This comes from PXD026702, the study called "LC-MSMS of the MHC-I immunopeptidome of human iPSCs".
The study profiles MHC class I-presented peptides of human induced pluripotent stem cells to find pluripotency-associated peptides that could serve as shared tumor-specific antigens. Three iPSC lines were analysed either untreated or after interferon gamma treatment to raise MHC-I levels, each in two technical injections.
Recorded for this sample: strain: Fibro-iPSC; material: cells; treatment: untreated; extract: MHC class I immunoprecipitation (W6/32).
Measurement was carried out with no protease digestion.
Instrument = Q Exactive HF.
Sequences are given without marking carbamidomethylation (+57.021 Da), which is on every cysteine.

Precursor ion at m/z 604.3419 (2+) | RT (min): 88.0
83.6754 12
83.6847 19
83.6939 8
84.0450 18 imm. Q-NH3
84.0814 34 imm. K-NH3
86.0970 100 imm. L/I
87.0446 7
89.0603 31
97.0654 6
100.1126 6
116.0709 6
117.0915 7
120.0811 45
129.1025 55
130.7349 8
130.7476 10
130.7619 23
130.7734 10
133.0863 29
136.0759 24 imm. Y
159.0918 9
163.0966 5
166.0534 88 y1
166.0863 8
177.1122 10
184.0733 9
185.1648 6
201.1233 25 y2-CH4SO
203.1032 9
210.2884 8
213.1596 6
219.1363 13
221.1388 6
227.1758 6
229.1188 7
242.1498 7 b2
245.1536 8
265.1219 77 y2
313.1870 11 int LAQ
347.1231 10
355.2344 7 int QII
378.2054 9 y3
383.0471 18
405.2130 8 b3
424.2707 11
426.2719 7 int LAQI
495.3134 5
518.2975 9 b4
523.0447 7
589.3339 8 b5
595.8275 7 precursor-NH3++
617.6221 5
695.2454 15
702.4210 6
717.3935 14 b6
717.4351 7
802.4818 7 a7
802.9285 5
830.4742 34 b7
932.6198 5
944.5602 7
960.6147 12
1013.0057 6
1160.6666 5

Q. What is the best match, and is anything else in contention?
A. [Acetyl]-AKYLAQIIVM[Oxidation] (very strong)

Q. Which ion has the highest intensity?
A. The signal at m/z 86.0970 is annotated imm. L/I: the immonium ion of leucine or isoleucine.

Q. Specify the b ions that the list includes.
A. b2, b3, b4, b5, b6 and b7.

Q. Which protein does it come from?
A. Mitochondrial import inner membrane translocase subunit TIM16 (PAM16, Q9Y3D7), residues 2 to 11.

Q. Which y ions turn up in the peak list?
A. y1, y2 and y3.